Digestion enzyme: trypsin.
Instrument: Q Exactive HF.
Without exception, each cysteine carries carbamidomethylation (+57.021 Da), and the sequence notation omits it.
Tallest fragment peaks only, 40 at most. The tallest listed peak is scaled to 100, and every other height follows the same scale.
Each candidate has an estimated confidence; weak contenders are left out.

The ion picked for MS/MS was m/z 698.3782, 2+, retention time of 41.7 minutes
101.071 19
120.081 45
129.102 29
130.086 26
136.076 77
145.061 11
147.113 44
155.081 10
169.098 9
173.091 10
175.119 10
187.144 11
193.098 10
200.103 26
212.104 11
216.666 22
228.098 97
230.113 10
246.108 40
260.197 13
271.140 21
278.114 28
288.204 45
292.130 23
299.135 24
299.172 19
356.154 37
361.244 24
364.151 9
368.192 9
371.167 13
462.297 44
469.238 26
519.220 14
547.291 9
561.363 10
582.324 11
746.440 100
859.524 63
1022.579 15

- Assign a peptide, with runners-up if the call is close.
  SGTAGYLGQVTTIK, 99%

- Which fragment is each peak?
  101.071 is imm Q | 129.102 is y1-H2O | 130.086 is y1-NH3 | 136.076 is imm Y | 145.061 is b2 | 147.113 is y1 | 155.081 is int TA-H2O | 173.091 is int TA | 212.104 is int GTA-H2O | 228.098 is b3-H2O | 230.113 is int GTA | 246.108 is b3 | 260.197 is y2 | 292.130 is int AGY | 299.135 is b4-H2O | 299.172 is int LGQ | 356.154 is b5-H2O | 361.244 is y3 | 462.297 is y4 | 519.220 is b6-H2O | 561.363 is y5 | 746.440 is y7 | 859.524 is y8 | 1022.579 is y9

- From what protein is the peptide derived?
  SUMO-activating enzyme subunit 2 (Uba2, Q9Z1F9), residues 139 to 152.

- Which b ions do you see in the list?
  b2 and b3.